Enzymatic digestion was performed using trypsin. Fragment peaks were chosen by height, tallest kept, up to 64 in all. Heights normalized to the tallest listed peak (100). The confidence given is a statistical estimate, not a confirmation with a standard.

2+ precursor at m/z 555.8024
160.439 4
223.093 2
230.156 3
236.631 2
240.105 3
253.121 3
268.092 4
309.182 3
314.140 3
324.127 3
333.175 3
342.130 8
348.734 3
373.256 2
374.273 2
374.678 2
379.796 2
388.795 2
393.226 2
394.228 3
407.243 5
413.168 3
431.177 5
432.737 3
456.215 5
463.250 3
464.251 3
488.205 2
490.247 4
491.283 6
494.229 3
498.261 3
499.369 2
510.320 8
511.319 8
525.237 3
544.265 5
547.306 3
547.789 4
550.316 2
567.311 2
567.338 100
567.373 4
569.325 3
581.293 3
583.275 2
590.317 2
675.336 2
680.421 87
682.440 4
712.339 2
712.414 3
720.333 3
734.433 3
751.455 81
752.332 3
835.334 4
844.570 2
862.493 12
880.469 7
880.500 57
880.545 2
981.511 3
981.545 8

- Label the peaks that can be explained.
  567.338 [y5], 680.421 [y6], 751.455 [y7], 880.500 [y8], 862.493 [y8-18], 510.320 [y4], 981.545 [y9], 342.130 [b3-18], 491.283 [y9(2+)], 431.177 [b4], 544.265 [b5], 407.243 [internal-IGHV], 720.333 [b7-18], 413.168 [b4-18], 734.433 [y7-17], 550.316 [y5-17], 583.275 [b6-18], 393.226 [internal-GHVV], 373.256 [y3]

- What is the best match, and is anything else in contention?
  ETEAIGHVVR
Conf.: 0.99
Next best: none